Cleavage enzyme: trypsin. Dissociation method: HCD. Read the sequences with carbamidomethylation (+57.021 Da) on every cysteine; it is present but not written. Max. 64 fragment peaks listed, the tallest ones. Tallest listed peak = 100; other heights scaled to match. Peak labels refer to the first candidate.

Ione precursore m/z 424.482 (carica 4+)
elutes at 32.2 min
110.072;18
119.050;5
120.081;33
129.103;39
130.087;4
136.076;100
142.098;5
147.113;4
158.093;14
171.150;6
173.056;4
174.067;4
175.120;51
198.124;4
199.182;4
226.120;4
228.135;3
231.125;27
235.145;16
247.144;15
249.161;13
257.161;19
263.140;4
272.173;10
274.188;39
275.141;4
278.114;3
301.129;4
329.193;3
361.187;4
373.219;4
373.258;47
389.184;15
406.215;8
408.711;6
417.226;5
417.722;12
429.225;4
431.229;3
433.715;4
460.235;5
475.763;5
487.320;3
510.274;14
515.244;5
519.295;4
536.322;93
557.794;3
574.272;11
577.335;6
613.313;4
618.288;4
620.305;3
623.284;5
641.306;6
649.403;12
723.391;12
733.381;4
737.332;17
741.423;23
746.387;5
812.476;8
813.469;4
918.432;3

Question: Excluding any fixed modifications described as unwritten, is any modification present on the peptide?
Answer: None to report.

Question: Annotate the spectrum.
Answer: y1 at 175.120 | y2 at 274.188 | y3 at 373.258 | y4 at 536.322 | y5 at 649.403 | y6 at 812.476 | b3 at 406.215 | b5 at 618.288 | b6 at 746.387 | y1-NH3 at 158.093 | y2-NH3 at 257.161 | y4-NH3 at 519.295 | b2-NH3 at 275.141 | b3-NH3 at 389.184 | b5-NH3²⁺ at 301.129 | b7-NH3²⁺ at 433.715 | b8-NH3²⁺ at 515.244 | int. YV-CO at 235.145 | int. YV at 263.140 | int. YN at 278.114 | int. KHY at 429.225 | int. PDKHY at 641.306 | immonium H at 110.072 | immonium Y at 136.076

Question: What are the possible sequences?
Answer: KYNPDKHYIYVVR [secure, 99%]

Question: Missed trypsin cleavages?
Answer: 2 in total, after K1 and K6.

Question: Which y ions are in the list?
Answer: y1, y2, y3, y4, y5 and y6.